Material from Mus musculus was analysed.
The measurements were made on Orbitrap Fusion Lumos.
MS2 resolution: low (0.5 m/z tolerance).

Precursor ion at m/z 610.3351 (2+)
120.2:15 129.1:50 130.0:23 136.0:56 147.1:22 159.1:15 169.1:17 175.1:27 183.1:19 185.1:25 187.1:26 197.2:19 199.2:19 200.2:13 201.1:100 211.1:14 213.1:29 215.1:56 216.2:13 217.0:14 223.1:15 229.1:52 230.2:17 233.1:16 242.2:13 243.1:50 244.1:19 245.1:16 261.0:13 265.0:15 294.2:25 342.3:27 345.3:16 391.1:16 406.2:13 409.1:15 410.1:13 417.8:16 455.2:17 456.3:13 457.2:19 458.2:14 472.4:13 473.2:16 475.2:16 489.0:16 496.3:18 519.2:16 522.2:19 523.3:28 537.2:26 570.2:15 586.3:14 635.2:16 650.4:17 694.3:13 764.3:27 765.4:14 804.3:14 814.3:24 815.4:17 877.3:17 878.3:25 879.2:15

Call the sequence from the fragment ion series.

Precursor m/z 610.3351 at 2+ works out to 1218.656 Da neutral mass.

y ladder as read from the C-terminus, with water plus a proton (19.018) as the base:
y1 147.1: +128.1 = K/Q
y2 294.2: +147.1 = perhaps F, or M(+15.99)
y3 409.1: +114.9 = D
y4 537.2: +128.1 = K/Q
y5 650.4: +113.2 = L/I
y7 878.3: +227.9 = possibly D + L/I, or E + V, or M + P, or N + N (order not shown)
Last y ion to whole peptide (MH+): 341.4 = a stretch that the mass alone does not identify

b ladder (N-terminus first), start = proton (1.007):
b2 229.1: +228.1 = possibly D + L/I, or E + V, or M + P, or N + N (order not shown)
b3 342.3: +113.2 = L/I
b4 457.2: +114.9 = D

Given the precursor mass, the b ion at 457.2 and the y ion at 650.4 break bonds that are 113.1 apart: L/I

What the steps support is <228.1>LDLL(K/Q)D<147.1>(K/Q); they leave the rest open. I and L are not distinguished.

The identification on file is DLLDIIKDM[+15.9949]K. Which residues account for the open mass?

The gap of 228.1 is DL, calculated 228.111.
The gap of 147.1 is M[+15.9949], calculated 147.035.
Peptide mass: 1218.653 Da (calculated).

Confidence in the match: 99%
Peak annotations: 129.1 = y_1-H2O, 147.1 = y_1, 201.1 = a_2, 211.1 = b_2-H2O, 229.1 = b_2, 294.2 = y_2, 342.3 = b_3, 391.1 = y_3-H2O, 409.1 = y_3, 457.2 = b_4, 496.3 = y_8++, 519.2 = y_4-H2O, 537.2 = y_4, 650.4 = y_5, 878.3 = y_7, 879.2 = y_7 13C